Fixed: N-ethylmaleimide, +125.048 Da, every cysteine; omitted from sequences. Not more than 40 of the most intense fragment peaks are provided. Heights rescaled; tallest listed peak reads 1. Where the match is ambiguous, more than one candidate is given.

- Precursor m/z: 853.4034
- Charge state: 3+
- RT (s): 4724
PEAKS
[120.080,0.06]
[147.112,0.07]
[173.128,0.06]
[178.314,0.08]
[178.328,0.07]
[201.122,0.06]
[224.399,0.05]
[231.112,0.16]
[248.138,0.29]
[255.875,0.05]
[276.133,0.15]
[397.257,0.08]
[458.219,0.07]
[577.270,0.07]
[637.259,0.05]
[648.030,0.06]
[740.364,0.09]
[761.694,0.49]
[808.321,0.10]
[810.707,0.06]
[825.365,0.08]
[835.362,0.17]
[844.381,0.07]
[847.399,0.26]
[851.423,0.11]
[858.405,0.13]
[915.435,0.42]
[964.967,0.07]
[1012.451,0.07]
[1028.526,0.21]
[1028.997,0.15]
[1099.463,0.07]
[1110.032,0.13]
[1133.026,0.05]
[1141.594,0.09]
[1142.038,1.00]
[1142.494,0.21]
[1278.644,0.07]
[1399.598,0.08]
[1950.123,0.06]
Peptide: QFPEGANVEQAMDILGQM(+15.99)DAHIK
Probability: 0.90
PTMs: oxidation on M18; Chemical formula: C109H172N30O37S2; Monoisotopic mass: 2557.1941 Da; Share of listed intensity explained: 67%; Protein match: Acyl-CoA N-acyltransferase (FGENESH: predicted gene_3.32, A0A0K3CAZ7); Position in protein: 294-316; Order not shown by the fragments: Q1-F2, P3-E4, G5-A6, N7-D13, Q17-A20, H21-I22
Assigned peaks: {"120.080": "F immonium", "147.112": "y1", "248.138": "a2", "276.133": "b2", "397.257": "y3", "458.219": "y8++", "761.694": "y21+++", "847.399": "p-H2O+++", "858.405": "y7", "915.435": "y8", "964.967": "y17++", "1028.526": "y9", "1028.997": "y19++", "1110.032": "y21-CH4SO++", "1133.026": "y21-H2O++", "1141.594": "y10", "1142.038": "y21++", "1399.598": "b13-H2O"}

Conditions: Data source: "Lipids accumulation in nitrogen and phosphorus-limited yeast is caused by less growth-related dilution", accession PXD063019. Organisms in this study: Yarrowia lipolytica and Rhodotorula toruloides. Recorded for this sample: strain: IFO0880; material: cells; method: label-free data-dependent acquisition, Orbitrap Fusion Lumos. enzyme=trypsin. Fragmentation was done with HCD.